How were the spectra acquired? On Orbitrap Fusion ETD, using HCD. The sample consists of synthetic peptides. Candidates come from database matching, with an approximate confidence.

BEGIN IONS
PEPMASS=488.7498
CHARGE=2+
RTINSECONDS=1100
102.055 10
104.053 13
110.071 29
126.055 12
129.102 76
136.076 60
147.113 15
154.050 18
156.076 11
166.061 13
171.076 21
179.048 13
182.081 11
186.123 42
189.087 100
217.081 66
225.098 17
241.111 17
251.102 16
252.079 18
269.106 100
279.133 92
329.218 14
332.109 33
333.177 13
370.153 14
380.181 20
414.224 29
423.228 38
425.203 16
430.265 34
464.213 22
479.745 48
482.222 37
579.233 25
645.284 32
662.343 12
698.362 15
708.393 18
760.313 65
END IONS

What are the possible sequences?
MHTVKTPY
Assignment confidence: confident

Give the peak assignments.
269.106 [b2] | 279.133 [y2] | 136.076 [imm. Y] | 479.745 [parent-H2O^2+] | 423.228 [y7^2+] | 430.265 [int TVKT] | 110.071 [imm. H] | 414.224 [y7-H2O^2+] | 380.181 [y3] | 708.393 [y6] | 241.111 [a2] | 698.362 [b6] | 370.153 [b3] | 329.218 [int TVK] | 104.053 [imm. M] | 182.081 [y1]

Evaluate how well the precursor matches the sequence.
Taking 488.7497 as the calculated m/z, the error equals +0.3 ppm.

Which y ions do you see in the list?
y1, y2, y3, y6 and y7.

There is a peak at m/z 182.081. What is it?
Identity of m/z 182.081: y1 - the last residue (Y), charge 1+.

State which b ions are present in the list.
b2, b3 and b6.